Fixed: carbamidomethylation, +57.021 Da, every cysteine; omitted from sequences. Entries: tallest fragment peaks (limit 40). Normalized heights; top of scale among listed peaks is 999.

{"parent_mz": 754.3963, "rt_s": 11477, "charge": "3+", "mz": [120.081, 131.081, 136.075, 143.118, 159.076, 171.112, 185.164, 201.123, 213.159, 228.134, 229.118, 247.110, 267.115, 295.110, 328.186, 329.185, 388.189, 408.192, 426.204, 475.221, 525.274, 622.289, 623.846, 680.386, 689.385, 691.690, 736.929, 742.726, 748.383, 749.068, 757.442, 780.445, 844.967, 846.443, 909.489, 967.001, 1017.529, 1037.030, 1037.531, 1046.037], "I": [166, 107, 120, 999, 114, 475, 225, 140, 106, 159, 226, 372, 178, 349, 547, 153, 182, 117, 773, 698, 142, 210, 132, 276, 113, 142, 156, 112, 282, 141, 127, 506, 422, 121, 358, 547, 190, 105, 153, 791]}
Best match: GLGTDEESILTLLTSRSNAQR
Certainty: 90%
Alternatives: nothing close
Mods: none
Calculated monoisotopic mass: 2260.1659 Da
Share of listed intensity explained: 52%
From protein: Annexin A5 (ANXA5, P08758)
Residues: 30-50
Organism: Homo sapiens
Neutral mass: 2260.167 Da
Interpreted peaks: y11^2 623.846, y12^2 680.386, y13^2 736.929, y14^2 780.445, y15^2 844.967, y16^2 909.489, y17^2 967.001, y18^2 1017.529, y19^2 1046.037, b2 171.112, b3 228.134, b4 329.185, y19-18^2 1037.030, y19-17^2 1037.531, a2 143.118, internal GT-28 131.081, internal GT 159.076, internal SI 201.123

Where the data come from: Source species: Homo sapiens. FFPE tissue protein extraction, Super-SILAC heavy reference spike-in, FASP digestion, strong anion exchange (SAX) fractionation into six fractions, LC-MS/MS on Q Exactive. Digestion protease: trypsin. Fragmentation = HCD.